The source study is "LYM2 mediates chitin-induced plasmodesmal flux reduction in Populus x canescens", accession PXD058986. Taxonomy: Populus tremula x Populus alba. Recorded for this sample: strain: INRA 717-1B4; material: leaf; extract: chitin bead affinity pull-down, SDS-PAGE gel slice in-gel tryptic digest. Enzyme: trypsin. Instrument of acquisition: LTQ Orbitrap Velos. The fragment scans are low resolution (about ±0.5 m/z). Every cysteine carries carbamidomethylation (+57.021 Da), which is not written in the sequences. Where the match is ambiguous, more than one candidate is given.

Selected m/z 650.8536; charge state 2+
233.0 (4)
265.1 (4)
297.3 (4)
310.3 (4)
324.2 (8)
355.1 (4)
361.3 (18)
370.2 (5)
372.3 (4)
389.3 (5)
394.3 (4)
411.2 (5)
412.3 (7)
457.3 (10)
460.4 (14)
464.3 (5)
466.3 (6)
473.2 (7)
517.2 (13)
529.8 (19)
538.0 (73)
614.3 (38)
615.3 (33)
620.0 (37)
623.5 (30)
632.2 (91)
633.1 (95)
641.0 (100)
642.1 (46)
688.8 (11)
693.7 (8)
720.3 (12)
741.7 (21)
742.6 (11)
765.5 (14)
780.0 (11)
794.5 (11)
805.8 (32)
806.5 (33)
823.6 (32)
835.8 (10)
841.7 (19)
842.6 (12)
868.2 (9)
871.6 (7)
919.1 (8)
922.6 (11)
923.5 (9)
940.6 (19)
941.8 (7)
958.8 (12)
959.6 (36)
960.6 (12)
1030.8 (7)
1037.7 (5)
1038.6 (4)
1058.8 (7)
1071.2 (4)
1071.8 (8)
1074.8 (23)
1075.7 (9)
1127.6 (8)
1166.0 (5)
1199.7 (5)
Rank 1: ELVN[Deamidated]GDLVVKDV
Reliability: firm
Other possibilities: none
Formula: C57H97N13O21
Precursor mass error: +0.3 ppm
Bond coverage: 6 of 11
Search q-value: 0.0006
Neutral mass: 1299.693 Da
Residues the ladder does not order: E1-L2, D6-V8, K10-V12
Identified fragments: 324.2 [b(3)-H2O], 361.3 [y(3)], 394.3 [y(7)^2], 457.3 [b(4)], 460.4 [y(4)], 529.8 [y(10)^2], 823.6 [b(8)-H2O], 841.7 [b(8)], 842.6 [b(8) 13C], 922.6 [b(9)-H2O], 940.6 [b(9)], 941.8 [b(9) 13C], 959.6 [y(9)], 960.6 [y(9) 13C], 1058.8 [y(10)]